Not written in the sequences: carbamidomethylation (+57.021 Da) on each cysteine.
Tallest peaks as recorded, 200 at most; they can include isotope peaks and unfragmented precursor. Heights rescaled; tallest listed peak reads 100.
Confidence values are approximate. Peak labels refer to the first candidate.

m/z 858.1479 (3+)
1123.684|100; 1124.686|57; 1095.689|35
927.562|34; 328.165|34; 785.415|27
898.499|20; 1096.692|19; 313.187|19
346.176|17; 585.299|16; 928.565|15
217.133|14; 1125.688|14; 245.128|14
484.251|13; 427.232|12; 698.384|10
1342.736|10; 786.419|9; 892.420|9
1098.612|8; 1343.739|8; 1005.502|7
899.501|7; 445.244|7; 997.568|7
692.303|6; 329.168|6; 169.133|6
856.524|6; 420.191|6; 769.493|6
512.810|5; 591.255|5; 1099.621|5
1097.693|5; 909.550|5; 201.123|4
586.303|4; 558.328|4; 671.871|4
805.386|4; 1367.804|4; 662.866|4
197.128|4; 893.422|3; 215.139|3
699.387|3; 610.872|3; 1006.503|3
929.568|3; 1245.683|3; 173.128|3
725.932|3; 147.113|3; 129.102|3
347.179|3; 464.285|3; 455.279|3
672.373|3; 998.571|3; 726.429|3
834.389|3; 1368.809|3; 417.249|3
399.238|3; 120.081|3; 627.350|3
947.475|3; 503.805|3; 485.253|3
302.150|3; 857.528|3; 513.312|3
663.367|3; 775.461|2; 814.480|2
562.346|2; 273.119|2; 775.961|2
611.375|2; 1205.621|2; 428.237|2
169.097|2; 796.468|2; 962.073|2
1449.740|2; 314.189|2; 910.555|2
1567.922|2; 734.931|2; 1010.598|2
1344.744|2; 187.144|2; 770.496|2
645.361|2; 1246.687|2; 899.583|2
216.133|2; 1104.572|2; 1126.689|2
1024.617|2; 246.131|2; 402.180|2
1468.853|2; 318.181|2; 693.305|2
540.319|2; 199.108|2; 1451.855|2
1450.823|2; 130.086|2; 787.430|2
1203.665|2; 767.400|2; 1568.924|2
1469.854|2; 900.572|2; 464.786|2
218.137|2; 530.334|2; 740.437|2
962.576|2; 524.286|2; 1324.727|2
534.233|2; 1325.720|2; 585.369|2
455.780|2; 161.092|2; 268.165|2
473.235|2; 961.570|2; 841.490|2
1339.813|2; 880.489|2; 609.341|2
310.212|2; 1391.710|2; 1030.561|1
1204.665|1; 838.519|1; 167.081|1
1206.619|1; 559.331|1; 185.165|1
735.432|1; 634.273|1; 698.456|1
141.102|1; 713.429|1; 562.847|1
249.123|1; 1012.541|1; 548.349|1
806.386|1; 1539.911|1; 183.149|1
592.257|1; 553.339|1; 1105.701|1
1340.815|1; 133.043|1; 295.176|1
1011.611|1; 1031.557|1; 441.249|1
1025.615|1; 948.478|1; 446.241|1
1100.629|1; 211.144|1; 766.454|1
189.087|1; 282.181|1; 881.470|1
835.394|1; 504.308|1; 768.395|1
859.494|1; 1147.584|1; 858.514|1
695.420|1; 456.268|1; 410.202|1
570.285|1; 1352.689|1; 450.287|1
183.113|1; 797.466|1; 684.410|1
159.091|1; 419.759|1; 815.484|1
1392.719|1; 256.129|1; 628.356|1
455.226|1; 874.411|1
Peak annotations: immonium F (120.08) | y1-18 (129.10) | y1-17 (130.09) | immonium C(cam) (133.04) | internal AP-28 (141.10) | y1 (147.11) | internal AP (169.10) | internal TV-28 (173.13) | internal TV-18 (183.11) | a2 (187.14) | b2-18 (197.13) | internal TV (201.12) | b2 (215.14) | internal PF-28 (217.13) | internal PF-28 isotope (218.14) | internal PF (245.13) | internal PF isotope (246.13) | internal FT (249.12) | internal SAP (256.13) | internal APV (268.17) | internal TGN (273.12) | b3-18 (310.21) | internal PFT-18 (328.17) | internal PFT-18 isotope (329.17) | internal PFT (346.18) | internal PFT isotope (347.18) | y3-18 (402.18) | b8-18^2 (419.76) | y3 (420.19) | internal PVPF (441.25) | internal VPFT (445.24) | b9-18^2 (455.28) | b9-18^2 isotope (455.78) | b9^2 (464.29) | b9^2 isotope (464.79) | b10-18^2 (503.81) | b10-18^2 isotope (504.31) | b10^2 (512.81) | b10^2 isotope (513.31) | y4 (534.23) | b11-18^2 (553.34) | internal PFTVL (558.33) | internal PFTVL isotope (559.33) | b11^2 (562.35) | b11^2 isotope (562.85) | b5 (585.37) | y5 (591.26) | y5 isotope (592.26) | b12^2 (610.87) | b12^2 isotope (611.38) | internal PFTVLS (645.36) | b13^2 (684.41) | y6 (692.30) | y6 isotope (693.31) | b6 (698.46) | b14^2 (734.93) | b14^2 isotope (735.43) | b7 (769.49) | b7 isotope (770.50) | b15-18^2 (775.46) | b15-18^2 isotope (775.96) | y7 (805.39) | y7 isotope (806.39) | b8-18 (838.52) | b8 (856.52) | b8 isotope (857.53) | y8-18 (874.41) | y8 (892.42) | y8 isotope (893.42) | b9-18 (909.55) | b9-18 isotope (910.56) | b9 (927.56) | b9 isotope (928.57) | b9 2nd isotope (929.57) | y9 (1005.50) | y9 isotope (1006.50) | b10 (1024.62) | b10 isotope (1025.62) | a11 (1095.69) | a11 isotope (1096.69) | a11 2nd isotope (1097.69) | y10 (1104.57) | b11 (1123.68) | b11 isotope (1124.69) | b11 2nd isotope (1125.69) | b11 3rd isotope (1126.69) | y11 (1205.62) | y11 isotope (1206.62) | a13 (1339.81) | a13 isotope (1340.82) | y12 (1352.69) | b13 (1367.80) | b13 isotope (1368.81) | y13 (1449.74) | b14 (1468.85) | b14 isotope (1469.85) | b15 (1567.92) | b15 isotope (1568.92)
ID: LTLTRLASAPVPFTVLSLTGNP[Oxidation]CK
Chance of being right: 0.90
Also possible: none found
Modified residues: oxidation on P22; Chemical formula: C115H194N30O34S; Backbone bonds with an ion: 19 of 23; Stretches of unproven order: L1-T2, L3-R5, P22-C23

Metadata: Protein digestion was performed with trypsin. The measurements used Orbitrap Exploris 480 as the mass spectrometer and HCD for fragmentation.